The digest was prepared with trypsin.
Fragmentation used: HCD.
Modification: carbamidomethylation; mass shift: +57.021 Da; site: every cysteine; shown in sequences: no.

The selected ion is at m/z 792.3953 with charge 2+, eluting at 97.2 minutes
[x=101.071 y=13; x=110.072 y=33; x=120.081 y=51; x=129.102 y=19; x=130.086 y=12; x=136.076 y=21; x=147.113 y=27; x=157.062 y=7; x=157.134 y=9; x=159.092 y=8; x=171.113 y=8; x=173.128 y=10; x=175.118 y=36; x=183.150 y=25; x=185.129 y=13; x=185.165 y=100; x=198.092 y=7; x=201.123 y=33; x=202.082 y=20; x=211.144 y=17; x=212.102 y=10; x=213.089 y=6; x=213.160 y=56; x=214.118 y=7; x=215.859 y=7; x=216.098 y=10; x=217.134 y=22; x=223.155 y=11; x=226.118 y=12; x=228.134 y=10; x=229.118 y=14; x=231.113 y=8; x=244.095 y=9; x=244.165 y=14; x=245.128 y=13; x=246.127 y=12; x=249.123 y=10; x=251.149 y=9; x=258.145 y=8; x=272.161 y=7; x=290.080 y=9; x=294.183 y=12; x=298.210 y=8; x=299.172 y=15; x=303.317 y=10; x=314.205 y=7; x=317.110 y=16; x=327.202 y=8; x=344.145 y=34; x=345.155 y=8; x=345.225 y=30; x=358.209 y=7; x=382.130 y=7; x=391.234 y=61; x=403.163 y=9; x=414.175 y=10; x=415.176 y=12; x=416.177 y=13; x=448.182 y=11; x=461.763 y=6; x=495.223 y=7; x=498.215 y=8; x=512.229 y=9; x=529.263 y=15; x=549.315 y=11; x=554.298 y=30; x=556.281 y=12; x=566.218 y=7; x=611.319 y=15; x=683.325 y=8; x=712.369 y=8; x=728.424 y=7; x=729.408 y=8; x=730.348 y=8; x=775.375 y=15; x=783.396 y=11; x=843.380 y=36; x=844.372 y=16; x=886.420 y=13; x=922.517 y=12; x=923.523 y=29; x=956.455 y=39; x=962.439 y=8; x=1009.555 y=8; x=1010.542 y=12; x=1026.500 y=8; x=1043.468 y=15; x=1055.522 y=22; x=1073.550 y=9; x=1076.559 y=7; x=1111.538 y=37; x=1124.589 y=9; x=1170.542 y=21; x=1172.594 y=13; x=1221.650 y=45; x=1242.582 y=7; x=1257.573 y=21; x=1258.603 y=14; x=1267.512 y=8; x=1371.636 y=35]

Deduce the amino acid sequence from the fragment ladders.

Precursor: m/z 792.3953; charge: 2+; neutral mass: 1582.776 Da.

y series, C-terminal residue first, counted from water plus a proton (19.018):
y1 147.113: +128.095 = K
y2 294.183: +147.070 = F
y3 391.234: +97.051 = P
y4 554.298: +163.064 = Y
y6 843.380: +289.082 = a gap that may be C(+57.02) + E (this step gives no order)
y7 956.455: +113.075 = L/I
y8 1055.522: +99.067 = V
y9 1170.542: +115.020 = D
y10 1257.573: +87.031 = S
Delta mass, final y ion to intact peptide (MH+): 326.21 = an unread stretch

In the b series, reading runs from the N-terminus and begins at a proton (1.007):
b2 213.160: +212.153 = a gap that may be L/I + V (this step gives no order)
b3 327.202: +114.042 = N
b5 529.263: +202.061 = a gap that may be A + M, or D + S (this step gives no order)

These steps get as far as <gap 212.153>NSDVL<gap 289.082>YPFK, leaving the gaps open. Leu and Ile weigh the same, so both are written L.

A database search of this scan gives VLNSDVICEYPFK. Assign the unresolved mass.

212.153: VL, 212.152 by calculation
289.082: C(cam)E, 289.073 by calculation
The peptide's calculated mass is 1582.770 Da.

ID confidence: 99%
Peak assignments:
147.113: y(1)
294.183: y(2)
391.234: y(3)
554.298: y(4)
843.380: y(6)
956.455: y(7)
1055.522: y(8)
1170.542: y(9)
1257.573: y(10)
1371.636: y(11)
213.160: b(2)
327.202: b(3)
529.263: b(5)
129.102: y(1)-H2O
130.086: y(1)-NH3
512.229: b(5)-NH3
185.165: a(2)
783.396: p-H2O^2
317.110: int. NSD
403.163: int. ICE
416.177: int. NSDV
120.081: imm(F)
136.076: imm(Y)